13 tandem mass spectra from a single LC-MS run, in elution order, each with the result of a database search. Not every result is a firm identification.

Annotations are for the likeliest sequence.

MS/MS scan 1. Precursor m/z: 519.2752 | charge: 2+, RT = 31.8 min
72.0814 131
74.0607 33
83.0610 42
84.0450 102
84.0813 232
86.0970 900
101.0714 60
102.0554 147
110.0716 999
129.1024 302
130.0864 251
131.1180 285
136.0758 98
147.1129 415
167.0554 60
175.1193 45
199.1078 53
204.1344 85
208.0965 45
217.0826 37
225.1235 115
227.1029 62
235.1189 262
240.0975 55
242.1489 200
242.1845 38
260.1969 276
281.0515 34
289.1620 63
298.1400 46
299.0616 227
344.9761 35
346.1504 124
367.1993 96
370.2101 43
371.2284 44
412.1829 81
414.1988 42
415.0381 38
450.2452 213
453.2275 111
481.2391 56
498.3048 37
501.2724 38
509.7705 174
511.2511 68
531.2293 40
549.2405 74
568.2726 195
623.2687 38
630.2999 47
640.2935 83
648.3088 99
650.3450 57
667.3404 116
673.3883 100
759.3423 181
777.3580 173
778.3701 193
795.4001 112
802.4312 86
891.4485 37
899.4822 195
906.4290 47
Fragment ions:
imm. V: 72.08
imm. Q-NH3: 84.05
imm. K-NH3: 84.08
imm. L/I: 86.10
imm. Q: 101.07
y1-H2O: 129.10
y1-NH3: 130.09
imm. Y: 136.08
y1: 147.11
y2: 204.13
b2-NH3: 225.12
b2: 242.15
y3: 367.20
b3: 370.21
y8-H2O^2: 453.23
y4: 481.24
parent-H2O^2: 509.77
y5: 568.27
y6: 667.34
y7-NH3: 778.37
y7: 795.40
y8-NH3: 906.43
Candidate: LQQVSNYGK via the M+1 peak (almost certain)
Mods: none
Calculated monoisotopic mass: 1035.5349 Da
Protein's organism: Segatella baroniae

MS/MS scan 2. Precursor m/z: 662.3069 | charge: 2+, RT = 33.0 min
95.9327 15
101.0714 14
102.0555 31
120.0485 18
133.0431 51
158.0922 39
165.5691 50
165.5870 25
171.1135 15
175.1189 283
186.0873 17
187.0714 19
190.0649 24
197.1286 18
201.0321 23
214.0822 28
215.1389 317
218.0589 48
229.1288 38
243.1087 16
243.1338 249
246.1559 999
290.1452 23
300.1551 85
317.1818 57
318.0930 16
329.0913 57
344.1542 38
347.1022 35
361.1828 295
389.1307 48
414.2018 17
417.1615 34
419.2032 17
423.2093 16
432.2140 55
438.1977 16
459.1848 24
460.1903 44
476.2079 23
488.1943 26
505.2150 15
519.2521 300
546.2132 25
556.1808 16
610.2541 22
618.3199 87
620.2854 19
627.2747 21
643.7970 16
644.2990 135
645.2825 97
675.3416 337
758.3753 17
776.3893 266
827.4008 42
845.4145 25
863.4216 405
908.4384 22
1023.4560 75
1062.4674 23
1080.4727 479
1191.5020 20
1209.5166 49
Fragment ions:
imm. E: 102.06
imm. C(cam): 133.04
y1-NH3: 158.09
y1: 175.12
internal-EG: 187.07
internal-GC[Carbamidomethyl]-CO: 190.06
a2: 215.14
internal-GC[Carbamidomethyl]: 218.06
b2: 243.13
y2: 290.15
b3: 300.16
internal-EGC[Carbamidomethyl]-H2O: 329.09
y3-NH3: 344.15
internal-EGC[Carbamidomethyl]: 347.10
y3: 361.18
y9-H2O^2: 423.21
b4: 460.19
y5: 519.25
y6: 618.32
y7: 675.34
y8-H2O: 758.38
y8: 776.39
y9-H2O: 845.41
y9: 863.42
y10: 1023.46
y11-H2O: 1062.47
y11: 1080.47
y12-H2O: 1191.50
y12: 1209.52
Candidate: LEGC[Carbamidomethyl]STGVSAADR via the M+1 peak (almost certain)
Mods: carbamidomethylation on C4
Calculated monoisotopic mass: 1321.5932 Da
Protein's organism: Segatella baroniae

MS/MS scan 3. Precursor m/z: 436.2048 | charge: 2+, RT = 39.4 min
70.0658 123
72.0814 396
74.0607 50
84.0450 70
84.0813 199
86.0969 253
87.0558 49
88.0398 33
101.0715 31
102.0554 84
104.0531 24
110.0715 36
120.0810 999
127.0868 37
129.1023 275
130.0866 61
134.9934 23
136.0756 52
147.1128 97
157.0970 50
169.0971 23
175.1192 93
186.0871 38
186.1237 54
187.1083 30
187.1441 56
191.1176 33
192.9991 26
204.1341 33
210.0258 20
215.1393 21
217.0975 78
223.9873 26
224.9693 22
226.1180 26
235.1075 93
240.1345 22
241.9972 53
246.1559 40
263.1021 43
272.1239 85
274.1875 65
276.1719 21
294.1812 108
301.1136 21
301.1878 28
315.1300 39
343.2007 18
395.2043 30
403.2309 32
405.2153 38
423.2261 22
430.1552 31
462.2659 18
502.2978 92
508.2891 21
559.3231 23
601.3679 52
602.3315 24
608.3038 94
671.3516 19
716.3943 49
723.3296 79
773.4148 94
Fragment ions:
imm. E-H2O: 84.05
imm. K-NH3: 84.08
imm. D: 88.04
imm. Q: 101.07
imm. E: 102.06
imm. F: 120.08
y1-H2O: 129.10
y1-NH3: 130.09
y1: 147.11
a2: 235.11
b2: 263.10
y2-H2O: 276.17
y2: 294.18
internal-DGQ: 301.11
internal-GQE: 315.13
y3-H2O: 405.22
y3: 423.23
internal-DGQE: 430.16
y5: 608.30
y6: 723.33
Candidate: FDGQEFK via the M+1 peak (more likely than not)

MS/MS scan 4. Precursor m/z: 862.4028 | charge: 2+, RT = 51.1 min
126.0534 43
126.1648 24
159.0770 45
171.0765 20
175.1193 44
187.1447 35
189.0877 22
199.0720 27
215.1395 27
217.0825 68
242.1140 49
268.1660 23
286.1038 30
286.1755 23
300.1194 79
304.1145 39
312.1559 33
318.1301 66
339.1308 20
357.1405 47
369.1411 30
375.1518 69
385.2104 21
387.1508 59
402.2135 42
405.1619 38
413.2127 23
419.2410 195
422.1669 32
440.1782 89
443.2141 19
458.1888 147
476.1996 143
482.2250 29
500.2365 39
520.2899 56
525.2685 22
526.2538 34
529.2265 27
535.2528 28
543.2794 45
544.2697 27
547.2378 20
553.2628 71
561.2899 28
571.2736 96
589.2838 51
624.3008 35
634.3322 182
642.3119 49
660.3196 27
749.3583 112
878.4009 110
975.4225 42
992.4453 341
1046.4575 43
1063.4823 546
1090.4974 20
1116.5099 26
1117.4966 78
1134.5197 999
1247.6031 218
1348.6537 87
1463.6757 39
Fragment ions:
b2: 159.08
internal-ST-H2O: 171.08
y1: 175.12
internal-TI-CO: 187.14
internal-ST: 189.09
internal-TD-H2O: 199.07
internal-TI: 215.14
internal-TD: 217.08
b3-H2O: 242.11
internal-TIA-H2O: 268.17
internal-STD-H2O: 286.10
internal-TIA: 286.18
internal-TDT-H2O: 300.12
internal-STD: 304.11
internal-TDT: 318.13
b4-H2O: 357.14
b4: 375.15
y3-NH3: 402.21
internal-STDT: 405.16
y3: 419.24
b5-H2O: 458.19
b5: 476.20
y4: 520.29
a6: 561.29
b6-H2O: 571.27
b6: 589.28
y11^2: 624.30
y5: 634.33
b7-H2O: 642.31
b7: 660.32
y6: 749.36
y7: 878.40
y8-NH3: 975.42
y8: 992.45
y9-NH3: 1046.46
y9: 1063.48
y10-H2O: 1116.51
y10-NH3: 1117.50
y10: 1134.52
y11: 1247.60
y12: 1348.65
y13: 1463.68
Candidate: ASTDTIAANEDNTPFR via the M+1 peak (almost certain)
Mods: none
Calculated monoisotopic mass: 1721.7857 Da
Protein's organism: Segatella baroniae

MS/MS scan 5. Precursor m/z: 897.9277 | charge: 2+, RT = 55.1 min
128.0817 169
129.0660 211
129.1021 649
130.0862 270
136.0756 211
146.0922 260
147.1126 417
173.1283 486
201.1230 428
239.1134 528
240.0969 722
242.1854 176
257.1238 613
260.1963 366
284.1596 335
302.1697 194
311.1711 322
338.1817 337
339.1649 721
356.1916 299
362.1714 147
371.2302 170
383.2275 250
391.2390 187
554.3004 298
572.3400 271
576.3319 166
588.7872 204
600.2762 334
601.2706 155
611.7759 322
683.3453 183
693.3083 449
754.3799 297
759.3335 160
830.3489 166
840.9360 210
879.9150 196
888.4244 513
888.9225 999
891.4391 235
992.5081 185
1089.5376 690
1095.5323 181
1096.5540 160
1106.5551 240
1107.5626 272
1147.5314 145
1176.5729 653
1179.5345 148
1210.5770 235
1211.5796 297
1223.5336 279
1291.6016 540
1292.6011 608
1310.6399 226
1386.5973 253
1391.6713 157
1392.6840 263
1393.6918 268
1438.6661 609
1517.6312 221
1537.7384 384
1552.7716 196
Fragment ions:
y1-H2O: 129.10
y1-NH3: 130.09
imm. Y: 136.08
y1: 147.11
b2-H2O: 239.11
b2-NH3: 240.10
y2-H2O: 242.19
b2: 257.12
y2: 260.20
b3-H2O: 338.18
b3-NH3: 339.16
b3: 356.19
internal-VFD: 362.17
y3: 391.24
y4: 554.30
y10^2: 588.79
b5-H2O: 600.28
b11-H2O^2: 611.78
y5: 683.35
b12-H2O^2: 693.31
y6: 754.38
parent-H2O^2: 888.42
parent-NH3^2: 888.92
y7: 891.44
y9: 1089.54
y10: 1176.57
b11-NH3: 1223.53
y11: 1291.60
y11 isotope: 1292.60
b12-NH3: 1386.60
y12: 1438.67
b13-NH3: 1517.63
y13: 1537.74
Candidate: QQVFDSPTHAEYMIK via the M+1 peak (almost certain)
Mods: none
Calculated monoisotopic mass: 1792.8454 Da
Protein's organism: Segatella baroniae

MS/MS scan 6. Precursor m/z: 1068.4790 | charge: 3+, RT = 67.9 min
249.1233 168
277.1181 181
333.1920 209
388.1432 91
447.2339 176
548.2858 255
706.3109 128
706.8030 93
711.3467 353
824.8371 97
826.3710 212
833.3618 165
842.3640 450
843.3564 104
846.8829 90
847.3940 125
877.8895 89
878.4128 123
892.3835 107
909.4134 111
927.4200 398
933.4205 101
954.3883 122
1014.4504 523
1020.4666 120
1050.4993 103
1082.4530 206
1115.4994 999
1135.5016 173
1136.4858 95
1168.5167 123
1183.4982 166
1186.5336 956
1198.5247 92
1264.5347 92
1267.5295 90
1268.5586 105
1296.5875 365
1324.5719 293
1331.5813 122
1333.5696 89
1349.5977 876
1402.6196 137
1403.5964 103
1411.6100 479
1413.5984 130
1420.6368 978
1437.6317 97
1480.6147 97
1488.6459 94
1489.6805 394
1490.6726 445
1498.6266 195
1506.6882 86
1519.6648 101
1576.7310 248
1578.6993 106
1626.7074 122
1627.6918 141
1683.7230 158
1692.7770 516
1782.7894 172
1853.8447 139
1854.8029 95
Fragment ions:
a2: 249.12
b2: 277.12
y2: 333.19
internal-DSQG: 388.14
y3: 447.23
y4: 548.29
b12^2: 706.31
y5: 711.35
y6: 826.37
b15-H2O^2: 833.36
b15^2: 842.36
y7-H2O: 909.41
y7: 927.42
b8: 954.39
y8: 1014.45
b9: 1082.45
y9: 1115.50
y10-H2O: 1168.52
b10: 1183.50
y10: 1186.53
b11: 1296.59
y11-H2O: 1331.58
y11: 1349.60
y12-H2O: 1402.62
y12-NH3: 1403.60
b12: 1411.61
y12: 1420.64
b27-H2O^2: 1519.66
y14: 1576.73
b14: 1626.71
b15: 1683.72
b16: 1782.79
b17: 1853.84
Candidate: FESDGFRDQTLDSQGVAYATSTDYTNWK via the M+1 peak (almost certain)
Mods: none
Calculated monoisotopic mass: 3201.4163 Da
Protein's organism: Segatella baroniae

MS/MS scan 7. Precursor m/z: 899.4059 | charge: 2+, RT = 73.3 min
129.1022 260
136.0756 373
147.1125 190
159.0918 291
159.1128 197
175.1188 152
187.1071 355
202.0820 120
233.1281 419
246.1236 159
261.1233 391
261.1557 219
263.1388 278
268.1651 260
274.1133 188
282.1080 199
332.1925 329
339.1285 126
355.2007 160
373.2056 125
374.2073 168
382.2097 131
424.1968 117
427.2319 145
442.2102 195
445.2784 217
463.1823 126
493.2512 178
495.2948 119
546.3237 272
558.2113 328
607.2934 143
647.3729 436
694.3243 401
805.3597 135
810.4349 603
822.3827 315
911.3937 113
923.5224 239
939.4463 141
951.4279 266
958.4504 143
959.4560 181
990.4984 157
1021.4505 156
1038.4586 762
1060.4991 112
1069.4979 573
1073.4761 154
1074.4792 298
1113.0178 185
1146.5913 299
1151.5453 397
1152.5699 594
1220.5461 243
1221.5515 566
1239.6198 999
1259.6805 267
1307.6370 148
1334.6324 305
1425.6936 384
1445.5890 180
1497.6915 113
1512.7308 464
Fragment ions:
y1-H2O: 129.10
imm. Y: 136.08
y1: 147.11
b3-H2O: 282.11
b4: 463.18
y7: 958.45
y7 isotope: 959.46
y8: 1073.48
y8 isotope: 1074.48
y9: 1220.55
y9 isotope: 1221.55
Candidate: DSPYLFDYQEDLYK via the M+2 peak (highly likely)
Mods: none
Calculated monoisotopic mass: 1794.7988 Da
Protein's organism: Segatella baroniae

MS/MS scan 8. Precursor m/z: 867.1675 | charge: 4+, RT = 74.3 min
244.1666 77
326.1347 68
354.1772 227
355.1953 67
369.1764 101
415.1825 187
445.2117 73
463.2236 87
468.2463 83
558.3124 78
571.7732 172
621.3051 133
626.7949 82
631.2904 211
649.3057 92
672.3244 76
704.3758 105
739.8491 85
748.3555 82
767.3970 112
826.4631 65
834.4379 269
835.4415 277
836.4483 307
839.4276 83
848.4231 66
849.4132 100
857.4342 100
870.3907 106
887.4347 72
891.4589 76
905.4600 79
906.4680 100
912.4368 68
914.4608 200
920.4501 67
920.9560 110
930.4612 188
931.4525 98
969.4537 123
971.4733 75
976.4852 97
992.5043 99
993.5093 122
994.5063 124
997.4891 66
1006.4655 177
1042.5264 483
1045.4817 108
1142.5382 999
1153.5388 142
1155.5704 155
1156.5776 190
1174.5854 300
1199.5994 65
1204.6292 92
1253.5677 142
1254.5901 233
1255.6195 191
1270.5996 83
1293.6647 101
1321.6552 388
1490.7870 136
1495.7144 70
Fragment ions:
internal-PQQ: 354.18
b4-H2O: 445.21
b4: 463.22
y9^2: 571.77
a5: 621.31
y10-H2O^2: 626.79
b5-H2O: 631.29
b5: 649.31
y12-NH3^2: 739.85
y12^2: 748.36
y6: 767.40
y14-NH3^2: 870.39
y7-H2O: 912.44
b18-H2O^2: 976.49
y8: 1045.48
y9: 1142.54
b21-NH3^2: 1153.54
y10-NH3: 1253.57
y10: 1270.60
y12: 1495.71
Candidate: LTM[Oxidation]TWPIAAVDHPSTANFPQQPDYYNLTEK via the M+1 peak (more likely than not); alternatively LTM[Oxidation]TWPIAAVDHPSTAN[Deamidated]FPQQPDYYNLTEK (less likely)
The 1 Da shift has two readings: isotope or deamidation.
Protein's organism: Segatella baroniae

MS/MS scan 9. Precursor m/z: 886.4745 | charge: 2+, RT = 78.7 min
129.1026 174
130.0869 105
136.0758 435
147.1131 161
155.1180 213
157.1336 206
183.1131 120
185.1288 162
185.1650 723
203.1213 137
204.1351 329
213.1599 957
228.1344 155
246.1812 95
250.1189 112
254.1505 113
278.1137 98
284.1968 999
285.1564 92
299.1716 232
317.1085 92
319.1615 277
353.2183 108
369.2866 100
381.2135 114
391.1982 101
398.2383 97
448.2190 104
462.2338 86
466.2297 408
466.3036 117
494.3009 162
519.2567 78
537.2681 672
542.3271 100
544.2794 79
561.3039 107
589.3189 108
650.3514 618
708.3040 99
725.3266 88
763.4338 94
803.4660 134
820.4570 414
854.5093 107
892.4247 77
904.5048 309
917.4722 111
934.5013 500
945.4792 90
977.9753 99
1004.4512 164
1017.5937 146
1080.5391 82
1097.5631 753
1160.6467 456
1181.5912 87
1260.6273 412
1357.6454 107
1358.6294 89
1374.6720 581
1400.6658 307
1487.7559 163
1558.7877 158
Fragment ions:
y1-H2O: 129.10
y1-NH3: 130.09
imm. Y: 136.08
y1: 147.11
internal-AL-CO: 157.13
internal-AL: 185.13
a2: 185.17
y2: 204.14
b2: 213.16
internal-LN: 228.13
internal-NY-CO: 250.12
internal-NY: 278.11
b3: 284.20
internal-NGI: 285.16
internal-ALN: 299.17
y3: 319.16
internal-LNY: 391.20
internal-VALN: 398.24
y4-H2O: 448.22
internal-ALNY: 462.23
y4: 466.23
b5-NH3: 494.30
y5-H2O: 519.26
y5: 537.27
y6: 650.35
y7: 763.43
y8: 820.46
y9-NH3: 917.47
y9: 934.50
y10-NH3: 1080.54
y10: 1097.56
y11: 1260.63
y12-NH3: 1357.65
y12: 1374.67
y13: 1487.76
y14: 1558.79
Candidate: LVALNYYNGIIAFDGK via the M+1 peak (almost certain)
Mods: none
Calculated monoisotopic mass: 1769.9352 Da
Protein's organism: Segatella baroniae

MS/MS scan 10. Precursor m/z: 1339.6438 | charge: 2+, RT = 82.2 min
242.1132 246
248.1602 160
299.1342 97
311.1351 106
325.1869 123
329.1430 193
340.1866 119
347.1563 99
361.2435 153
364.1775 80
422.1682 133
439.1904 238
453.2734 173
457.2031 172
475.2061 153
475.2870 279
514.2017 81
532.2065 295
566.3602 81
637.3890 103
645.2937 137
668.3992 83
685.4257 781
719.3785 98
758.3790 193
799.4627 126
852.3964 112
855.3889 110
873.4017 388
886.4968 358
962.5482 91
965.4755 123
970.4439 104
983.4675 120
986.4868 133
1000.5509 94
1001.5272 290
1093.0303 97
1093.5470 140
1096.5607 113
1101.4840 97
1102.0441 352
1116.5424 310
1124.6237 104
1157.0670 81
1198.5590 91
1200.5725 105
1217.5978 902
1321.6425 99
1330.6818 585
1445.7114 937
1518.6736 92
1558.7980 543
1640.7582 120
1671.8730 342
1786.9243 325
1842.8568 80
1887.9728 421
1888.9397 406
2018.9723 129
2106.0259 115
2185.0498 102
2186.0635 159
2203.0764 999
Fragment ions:
b3-H2O: 242.11
y2: 248.16
internal-SNP: 299.13
internal-NPL: 325.19
b4-H2O: 329.14
b4: 347.16
y3: 361.24
b5-H2O: 457.20
y4: 475.29
internal-PSMTD: 532.21
internal-PSMTDL: 645.29
y6-NH3: 668.40
y6: 685.43
y7: 799.46
y8: 886.50
y9: 1001.53
y20-H2O^2: 1093.03
b11-H2O: 1101.48
y20^2: 1102.04
y10: 1116.54
y21-H2O^2: 1157.07
y11-NH3: 1200.57
y11: 1217.60
y12: 1330.68
y13: 1445.71
y14: 1558.80
y15: 1671.87
y16: 1786.92
y17: 1887.97
y18: 2018.97
y19: 2106.03
y20-H2O: 2185.05
y20-NH3: 2186.06
y20: 2203.08
Candidate: GTTSQPSMTDLLDITDDSNPLNITK via the M+1 peak (almost certain)
Mods: none
Calculated monoisotopic mass: 2676.2800 Da
Protein's organism: Segatella baroniae

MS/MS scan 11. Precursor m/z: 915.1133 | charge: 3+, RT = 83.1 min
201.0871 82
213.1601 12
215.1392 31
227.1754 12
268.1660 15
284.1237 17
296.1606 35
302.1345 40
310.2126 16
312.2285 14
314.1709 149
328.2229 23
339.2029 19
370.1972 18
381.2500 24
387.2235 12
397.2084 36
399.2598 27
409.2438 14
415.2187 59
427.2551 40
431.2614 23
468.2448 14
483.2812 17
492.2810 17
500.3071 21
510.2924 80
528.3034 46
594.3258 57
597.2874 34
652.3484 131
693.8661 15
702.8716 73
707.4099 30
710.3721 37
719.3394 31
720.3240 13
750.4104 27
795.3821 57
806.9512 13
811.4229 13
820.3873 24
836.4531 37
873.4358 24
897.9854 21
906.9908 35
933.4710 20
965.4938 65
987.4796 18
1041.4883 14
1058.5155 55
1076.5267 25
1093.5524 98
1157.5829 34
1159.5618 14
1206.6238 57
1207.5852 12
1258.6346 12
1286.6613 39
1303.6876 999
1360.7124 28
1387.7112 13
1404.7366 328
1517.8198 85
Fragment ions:
b2: 213.16
b3: 312.23
y4: 597.29
y6: 795.38
Candidate: IVVLPW[Oxidation]MSNWQYANEVPTMQYR via the M+2 peak (less likely); alternatively IVVLPWM[Oxidation]SNWQYANEVPTMQYR via the M+2 peak (less likely)
The peaks do not settle the modification site.

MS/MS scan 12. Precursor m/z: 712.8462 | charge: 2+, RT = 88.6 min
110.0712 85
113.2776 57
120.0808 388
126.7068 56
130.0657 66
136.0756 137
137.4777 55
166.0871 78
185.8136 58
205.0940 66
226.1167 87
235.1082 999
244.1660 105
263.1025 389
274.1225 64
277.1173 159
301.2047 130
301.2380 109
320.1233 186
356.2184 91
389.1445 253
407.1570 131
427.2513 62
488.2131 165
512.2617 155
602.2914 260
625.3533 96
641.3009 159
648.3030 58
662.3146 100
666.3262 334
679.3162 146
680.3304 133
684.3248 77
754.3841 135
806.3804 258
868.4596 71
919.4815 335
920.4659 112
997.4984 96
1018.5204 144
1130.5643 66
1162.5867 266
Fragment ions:
imm. H: 110.07
imm. F: 120.08
y1: 166.09
a2: 235.11
b2: 263.10
y2-H2O: 277.12
b3: 320.12
b4-H2O: 389.14
b4: 407.16
b5-H2O: 488.21
y5: 602.29
y7: 806.38
y9: 1018.52
b11: 1130.56
y11: 1162.59
Candidate: DFGSVLGFHGLEF (almost certain)
Mods: none
Calculated monoisotopic mass: 1423.6772 Da
Protein's organism: Segatella baroniae
Specificity: one end was not made by the enzyme

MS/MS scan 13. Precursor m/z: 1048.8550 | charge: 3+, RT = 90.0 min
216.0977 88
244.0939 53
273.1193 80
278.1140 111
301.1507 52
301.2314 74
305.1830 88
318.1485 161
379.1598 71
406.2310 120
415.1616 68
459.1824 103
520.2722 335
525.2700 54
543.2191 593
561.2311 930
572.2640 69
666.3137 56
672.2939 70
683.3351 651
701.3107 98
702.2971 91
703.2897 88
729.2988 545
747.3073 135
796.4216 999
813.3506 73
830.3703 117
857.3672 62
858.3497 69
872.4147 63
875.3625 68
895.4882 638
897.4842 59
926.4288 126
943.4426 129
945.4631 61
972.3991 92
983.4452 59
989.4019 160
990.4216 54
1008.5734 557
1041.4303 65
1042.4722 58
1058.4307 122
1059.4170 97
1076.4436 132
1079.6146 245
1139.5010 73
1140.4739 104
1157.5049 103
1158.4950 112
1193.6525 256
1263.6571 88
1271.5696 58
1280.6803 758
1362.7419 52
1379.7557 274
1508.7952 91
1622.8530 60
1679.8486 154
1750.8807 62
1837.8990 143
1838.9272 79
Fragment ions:
internal-NT: 216.10
internal-NE: 244.09
internal-SNA: 273.12
internal-YN: 278.11
internal-NSV: 301.15
y3: 305.18
internal-YNT: 379.16
y4: 406.23
y5: 520.27
b5-NH3: 561.23
y6-NH3: 666.31
y6: 683.34
b6-NH3: 747.31
y7: 796.42
b7-NH3: 875.36
y8: 895.49
b8-NH3: 989.40
y9: 1008.57
b9-NH3: 1076.44
y10: 1079.61
y11: 1193.65
y12-NH3: 1263.66
y12: 1280.68
y13-NH3: 1362.74
y13: 1379.76
y14: 1508.80
y15: 1622.85
y16: 1679.85
y17: 1750.88
y18: 1837.90
Candidate: QAYNTWQNSVLSAGNEVSNALVLYNTSAK via the M+2 peak (highly likely)
Mods: none
Calculated monoisotopic mass: 3141.5367 Da
Protein's organism: Segatella baroniae

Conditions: Organism: Segatella baroniae B14. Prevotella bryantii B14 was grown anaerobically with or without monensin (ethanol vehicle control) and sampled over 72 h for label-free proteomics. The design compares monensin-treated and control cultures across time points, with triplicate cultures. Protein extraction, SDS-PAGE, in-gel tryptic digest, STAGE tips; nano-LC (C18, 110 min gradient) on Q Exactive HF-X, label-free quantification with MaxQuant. The peptides come from proteins digested with trypsin. The spectra were recorded with HCD fragmentation.